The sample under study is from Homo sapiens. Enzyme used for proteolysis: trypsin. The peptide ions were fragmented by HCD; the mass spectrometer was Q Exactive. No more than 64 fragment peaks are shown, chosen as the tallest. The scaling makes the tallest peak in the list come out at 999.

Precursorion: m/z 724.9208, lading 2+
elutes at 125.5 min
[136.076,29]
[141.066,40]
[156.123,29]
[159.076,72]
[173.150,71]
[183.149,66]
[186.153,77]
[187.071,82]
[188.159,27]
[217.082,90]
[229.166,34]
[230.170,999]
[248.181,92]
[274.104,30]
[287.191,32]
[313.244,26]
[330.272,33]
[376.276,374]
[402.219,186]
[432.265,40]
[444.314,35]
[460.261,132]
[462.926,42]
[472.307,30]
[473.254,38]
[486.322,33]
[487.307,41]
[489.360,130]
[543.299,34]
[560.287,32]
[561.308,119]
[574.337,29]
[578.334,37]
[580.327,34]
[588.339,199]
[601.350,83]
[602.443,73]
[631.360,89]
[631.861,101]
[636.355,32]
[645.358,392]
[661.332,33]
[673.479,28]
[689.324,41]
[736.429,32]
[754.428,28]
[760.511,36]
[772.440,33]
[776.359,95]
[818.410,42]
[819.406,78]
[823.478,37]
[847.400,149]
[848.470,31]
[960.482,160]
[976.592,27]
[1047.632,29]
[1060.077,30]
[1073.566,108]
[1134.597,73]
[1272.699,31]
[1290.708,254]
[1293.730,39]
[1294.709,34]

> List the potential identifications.
1. [+229.1629]-GDASESALLK[+229.1629] [0.99]

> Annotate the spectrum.
tag ion (230.170), y1 (376.276), b2 (402.219), b8 (960.482), b7 (847.400), y2 (489.360), b9 (1073.566), b6 (776.359), a7 (819.406), y3 (602.443), b5 (689.324), b3 (473.254), y5 (760.511), a5 (661.332), b4 (560.287), b1 (287.191), int(DAS) (274.104), y8 (1047.632), y4 (673.479), y7 (976.592)

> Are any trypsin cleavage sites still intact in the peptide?
Zero missed sites.

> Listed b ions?
b1, b2, b3, b4, b5, b6, b7, b8 and b9.

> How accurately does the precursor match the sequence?
Calculation gives m/z 724.9217, hence an error of -1.2 ppm.

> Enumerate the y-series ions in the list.
y1, y2, y3, y4, y5, y7 and y8.